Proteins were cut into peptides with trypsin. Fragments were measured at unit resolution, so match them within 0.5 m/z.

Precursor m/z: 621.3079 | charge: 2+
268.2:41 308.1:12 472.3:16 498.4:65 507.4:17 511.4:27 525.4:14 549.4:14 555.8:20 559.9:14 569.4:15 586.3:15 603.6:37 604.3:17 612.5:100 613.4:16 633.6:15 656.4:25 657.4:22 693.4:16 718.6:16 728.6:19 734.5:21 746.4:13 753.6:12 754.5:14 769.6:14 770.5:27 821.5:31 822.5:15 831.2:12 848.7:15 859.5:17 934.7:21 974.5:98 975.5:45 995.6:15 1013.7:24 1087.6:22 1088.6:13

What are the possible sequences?
MDFNTHLDLK[+8.0142] [99%]

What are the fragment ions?
612.5 (p-18^2) | 974.5 (b8) | 498.4 (y8^2) | 975.5 (b8 isotope) | 268.2 (y2) | 1087.6 (b9) | 734.5 (y6) | 555.8 (y9^2) | 859.5 (b7) | 995.6 (y8) | 633.6 (y5) | 746.4 (b6) | 1088.6 (b9 isotope)

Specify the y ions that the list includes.
y2, y5, y6, y8 and y9.

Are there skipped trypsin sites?
None.